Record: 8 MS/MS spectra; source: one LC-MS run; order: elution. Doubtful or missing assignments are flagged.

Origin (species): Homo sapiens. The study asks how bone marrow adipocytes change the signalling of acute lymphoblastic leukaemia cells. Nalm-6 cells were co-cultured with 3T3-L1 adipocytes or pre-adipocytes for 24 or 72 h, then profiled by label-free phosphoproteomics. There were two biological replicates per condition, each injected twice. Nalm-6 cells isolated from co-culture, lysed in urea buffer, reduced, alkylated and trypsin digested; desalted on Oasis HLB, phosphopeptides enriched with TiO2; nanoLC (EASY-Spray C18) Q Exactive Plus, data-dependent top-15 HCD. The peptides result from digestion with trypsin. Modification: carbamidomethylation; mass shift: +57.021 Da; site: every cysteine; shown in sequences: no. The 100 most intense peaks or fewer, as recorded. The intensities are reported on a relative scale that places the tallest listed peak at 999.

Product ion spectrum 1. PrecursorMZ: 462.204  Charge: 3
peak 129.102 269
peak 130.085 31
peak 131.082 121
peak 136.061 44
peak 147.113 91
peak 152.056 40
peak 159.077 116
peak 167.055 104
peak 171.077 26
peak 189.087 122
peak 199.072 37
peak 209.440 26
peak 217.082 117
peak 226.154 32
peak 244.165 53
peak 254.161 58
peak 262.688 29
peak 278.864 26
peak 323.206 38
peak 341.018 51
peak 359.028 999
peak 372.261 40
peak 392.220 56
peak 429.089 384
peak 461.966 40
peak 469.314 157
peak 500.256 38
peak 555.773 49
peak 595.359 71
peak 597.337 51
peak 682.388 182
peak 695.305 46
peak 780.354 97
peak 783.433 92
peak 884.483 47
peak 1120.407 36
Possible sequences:
* ASEDTTSGS[Phospho]PPKK - fairly confident, 90%
* ASEDTTS[Phospho]GSPPKK - doubtful, 10%
The peaks do not settle the modification site.
Bonds covered: 4 of 12; Organism: Homo sapiens
Peak assignments, taking the likeliest candidate: y1-H2O 129.102, y1-NH3 130.085, a2 131.082, y1 147.113, b2 159.077, internal PPK 323.206, y3 372.261, y8-H3PO4²⁺ 392.220, y4 469.314, y10-H3PO4²⁺ 500.256, y6-H3PO4 595.359, y7-H3PO4 682.388, y8-H3PO4 783.433, y9-H3PO4 884.483

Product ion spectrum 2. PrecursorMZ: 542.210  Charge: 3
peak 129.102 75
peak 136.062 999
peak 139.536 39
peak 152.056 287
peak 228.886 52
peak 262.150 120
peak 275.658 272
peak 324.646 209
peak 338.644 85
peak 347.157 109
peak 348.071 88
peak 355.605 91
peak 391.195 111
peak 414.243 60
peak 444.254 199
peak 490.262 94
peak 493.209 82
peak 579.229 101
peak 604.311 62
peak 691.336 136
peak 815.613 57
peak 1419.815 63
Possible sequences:
* SRS[Phospho]VS[Phospho]PCSNVESR - tentative, 45%
* S[Phospho]RSVS[Phospho]PCSNVESR - tentative, 45%
* S[Phospho]RS[Phospho]VSPCSNVESR - doubtful, 5%
The peaks do not settle the modification site.
Organism: Homo sapiens
Peak assignments, taking the likeliest candidate: y2 262.150, b6-H3PO4²⁺ 338.644, y3 391.195, y4 490.262, b5-H3PO4 579.229, y5 604.311, y6 691.336

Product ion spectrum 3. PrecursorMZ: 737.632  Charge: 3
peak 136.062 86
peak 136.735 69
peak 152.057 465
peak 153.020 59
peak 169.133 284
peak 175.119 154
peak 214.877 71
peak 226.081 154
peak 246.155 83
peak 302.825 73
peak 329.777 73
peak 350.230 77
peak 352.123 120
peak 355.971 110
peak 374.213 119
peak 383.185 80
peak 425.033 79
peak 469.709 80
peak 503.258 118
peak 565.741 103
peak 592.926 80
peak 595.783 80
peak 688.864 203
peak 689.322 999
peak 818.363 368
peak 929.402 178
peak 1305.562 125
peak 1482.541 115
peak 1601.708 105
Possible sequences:
* ENSGPVENGVS[Phospho]DQEGEEQAR - leaning, 80%
* ENS[Phospho]GPVENGVSDQEGEEQAR - doubtful, 10%
The peaks do not settle the modification site.
Organism: Homo sapiens
Peak assignments, taking the likeliest candidate: y1 175.119, b2-H2O 226.081, y2 246.155, y3 374.213, y4 503.258, y10-H3PO4²⁺ 565.741, y6 689.322, y7 818.363, y8-NH3 929.402

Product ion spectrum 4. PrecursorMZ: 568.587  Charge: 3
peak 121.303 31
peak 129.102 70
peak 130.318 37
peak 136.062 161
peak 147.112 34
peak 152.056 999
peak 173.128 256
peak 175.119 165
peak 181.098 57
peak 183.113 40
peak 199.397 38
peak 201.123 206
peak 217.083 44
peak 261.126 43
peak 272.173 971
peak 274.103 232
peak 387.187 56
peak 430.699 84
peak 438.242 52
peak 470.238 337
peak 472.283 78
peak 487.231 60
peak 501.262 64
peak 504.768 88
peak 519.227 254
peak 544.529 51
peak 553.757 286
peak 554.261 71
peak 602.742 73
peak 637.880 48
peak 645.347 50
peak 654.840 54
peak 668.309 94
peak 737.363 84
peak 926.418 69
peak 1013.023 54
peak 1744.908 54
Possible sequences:
* ISEGLPT[Phospho]PTKM[Oxidation]T[Phospho]PR - fairly confident, 85%
* ISEGLPT[Phospho]PT[Phospho]KM[Oxidation]TPR - doubtful, 5%
The peaks do not settle the modification site.
Bonds covered: 6 of 13; Organism: Homo sapiens
Peak assignments, taking the likeliest candidate: a2 173.128, y1 175.119, b2-H2O 183.113, b2 201.123, y2 272.173, internal SEG 274.103, b4 387.187, y9-H3PO4²⁺ 553.757, y9-H3PO4²⁺ iso1 554.261, y9²⁺ 602.742, y7 926.418

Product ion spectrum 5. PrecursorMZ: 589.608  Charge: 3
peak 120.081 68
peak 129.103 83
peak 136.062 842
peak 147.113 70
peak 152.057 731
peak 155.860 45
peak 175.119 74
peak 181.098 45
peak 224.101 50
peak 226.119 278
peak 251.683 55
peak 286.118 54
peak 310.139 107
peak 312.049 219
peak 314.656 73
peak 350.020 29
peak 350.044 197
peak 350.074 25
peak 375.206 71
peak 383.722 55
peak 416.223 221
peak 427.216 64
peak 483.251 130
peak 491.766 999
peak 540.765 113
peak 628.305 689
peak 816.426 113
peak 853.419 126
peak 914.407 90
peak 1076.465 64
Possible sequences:
* KTQS[Phospho]FEIPQPDSGPR - tentative, 50%
* KT[Phospho]QSFEIPQPDSGPR - tentative, 40%
The peaks do not settle the modification site.
Organism: Homo sapiens
Peak assignments, taking the likeliest candidate: Imm-F 120.081, y1 175.119, y6²⁺ 314.656, y4 416.223, y8²⁺ 427.216, y6 628.305, b7-H3PO4 816.426, y8 853.419, b7 914.407

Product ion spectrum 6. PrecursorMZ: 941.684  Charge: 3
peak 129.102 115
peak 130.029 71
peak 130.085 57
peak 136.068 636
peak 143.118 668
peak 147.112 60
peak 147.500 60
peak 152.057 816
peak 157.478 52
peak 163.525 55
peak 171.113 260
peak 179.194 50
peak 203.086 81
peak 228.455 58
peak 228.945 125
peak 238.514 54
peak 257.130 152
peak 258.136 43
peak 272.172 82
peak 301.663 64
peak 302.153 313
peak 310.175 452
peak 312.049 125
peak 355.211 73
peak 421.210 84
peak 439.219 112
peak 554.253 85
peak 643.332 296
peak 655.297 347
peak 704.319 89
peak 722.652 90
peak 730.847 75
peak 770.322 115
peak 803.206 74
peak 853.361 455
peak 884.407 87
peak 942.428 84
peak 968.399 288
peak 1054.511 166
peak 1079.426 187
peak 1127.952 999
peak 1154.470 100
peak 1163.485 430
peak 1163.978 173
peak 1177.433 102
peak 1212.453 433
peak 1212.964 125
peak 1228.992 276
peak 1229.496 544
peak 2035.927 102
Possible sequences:
* GLMAGGRPEGQYS[Phospho]EDEDT[Phospho]DTDEYK - tentative, 50%
* GLMAGGRPEGQY[Phospho]SEDEDT[Phospho]DTDEYK - tentative, 45%
The peaks do not settle the modification site.
Organism: Homo sapiens
Peak assignments, taking the likeliest candidate: y1-H2O 129.102, y1-NH3 130.085, a2 143.118, y1 147.112, b2 171.113, internal MA 203.086, b3 302.153, y2 310.175, y3-H2O 421.210, y3 439.219, y4 554.253, b7 643.332, y5 655.297, y6 770.322, y7-H3PO4 853.361, y8-H3PO4 968.399, b11 1054.511, y10-H3PO4 1212.453

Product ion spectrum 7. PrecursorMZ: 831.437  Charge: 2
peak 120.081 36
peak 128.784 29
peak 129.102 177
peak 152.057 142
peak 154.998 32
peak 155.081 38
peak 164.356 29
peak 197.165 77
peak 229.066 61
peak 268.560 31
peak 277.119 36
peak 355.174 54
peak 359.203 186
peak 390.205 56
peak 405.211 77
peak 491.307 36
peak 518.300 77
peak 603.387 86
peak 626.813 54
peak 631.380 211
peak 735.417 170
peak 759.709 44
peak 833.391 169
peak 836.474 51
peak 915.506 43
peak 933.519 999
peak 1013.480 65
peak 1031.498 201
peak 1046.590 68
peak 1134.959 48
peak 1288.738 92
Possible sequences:
* KFELLPTPPLS[Phospho]PSR - confident, 98%
Bonds covered: 5 of 13; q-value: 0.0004
Peak assignments: Imm-F 120.081, internal FE 277.119, y3 359.203, internal FEL 390.205, b3 405.211, b4 518.300, a5 603.387, b5 631.380, y7-H3PO4 735.417, y7 833.391, y8-H3PO4 836.474, y9-H3PO4 933.519, y9-H2O 1013.480, y9 1031.498, y10-H3PO4 1046.590, y12-H3PO4 1288.738

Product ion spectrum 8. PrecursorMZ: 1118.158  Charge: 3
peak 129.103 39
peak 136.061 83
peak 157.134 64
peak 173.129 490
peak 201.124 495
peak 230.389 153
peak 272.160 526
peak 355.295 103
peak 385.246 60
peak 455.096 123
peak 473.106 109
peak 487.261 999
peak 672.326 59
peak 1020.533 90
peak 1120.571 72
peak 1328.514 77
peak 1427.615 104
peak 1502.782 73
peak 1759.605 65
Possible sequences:
* TVAISDAAQLPHDYCTT[Phospho]PGGTLFSTT[Phospho]PGGTR - doubtful, 10%
* TVAISDAAQLPHDYCTT[Phospho]PGGTLFS[Phospho]TTPGGTR - doubtful, 10%
* TVAISDAAQLPHDYCTTPGGTLFS[Phospho]TT[Phospho]PGGTR - doubtful, 5%
The peaks do not settle the modification site.
Peak assignments, taking the likeliest candidate: a2 173.129, b2 201.124, b3 272.160, b4 385.246, y5 487.261